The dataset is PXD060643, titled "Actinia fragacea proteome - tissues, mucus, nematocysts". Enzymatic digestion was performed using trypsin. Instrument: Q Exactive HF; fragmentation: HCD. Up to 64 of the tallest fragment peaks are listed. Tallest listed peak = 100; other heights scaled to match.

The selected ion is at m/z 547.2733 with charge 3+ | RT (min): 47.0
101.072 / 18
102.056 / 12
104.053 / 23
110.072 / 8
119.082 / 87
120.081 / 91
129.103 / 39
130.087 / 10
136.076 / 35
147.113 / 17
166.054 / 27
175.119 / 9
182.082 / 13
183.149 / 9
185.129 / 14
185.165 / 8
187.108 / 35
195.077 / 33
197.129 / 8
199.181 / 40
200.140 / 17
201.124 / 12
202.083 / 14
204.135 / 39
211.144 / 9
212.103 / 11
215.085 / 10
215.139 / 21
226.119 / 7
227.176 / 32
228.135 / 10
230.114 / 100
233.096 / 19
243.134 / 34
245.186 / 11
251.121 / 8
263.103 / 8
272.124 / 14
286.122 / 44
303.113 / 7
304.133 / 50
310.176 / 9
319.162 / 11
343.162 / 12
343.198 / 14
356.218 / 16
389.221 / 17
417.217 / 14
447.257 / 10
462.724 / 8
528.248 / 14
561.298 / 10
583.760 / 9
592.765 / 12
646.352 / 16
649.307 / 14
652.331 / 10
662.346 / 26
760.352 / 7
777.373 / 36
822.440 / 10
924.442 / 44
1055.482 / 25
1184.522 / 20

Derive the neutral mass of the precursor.
The calculation (m/z − 1.00728) × 3 returns 1638.798 Da.

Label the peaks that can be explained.
Imm-Q = 101.072, Imm-E = 102.056, Imm-M = 104.053, Imm-F = 120.081, y1-H2O = 129.103, y1-NH3 = 130.087, y1 = 147.113, y2-NH3 = 187.108, int IL-CO = 199.181, y2 = 204.135, b2-H2O = 212.103, int LE-CO = 215.139, int IL = 227.176, b2 = 230.114, int LE = 243.134, int FD = 263.103, y3 = 319.162, b3 = 343.198, int ILE = 356.218, y4 = 447.257, y8++ = 462.724, y9++ = 528.248, y5 = 561.298, y10-H2O++ = 583.760, y10++ = 592.765, y11++ = 649.307, y6 = 662.346, y7-NH3 = 760.352, y7 = 777.373, y8 = 924.442, y9 = 1055.482, y10 = 1184.522

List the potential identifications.
TQILEMFDTNKDGK
Certainty: 99%
Also possible: none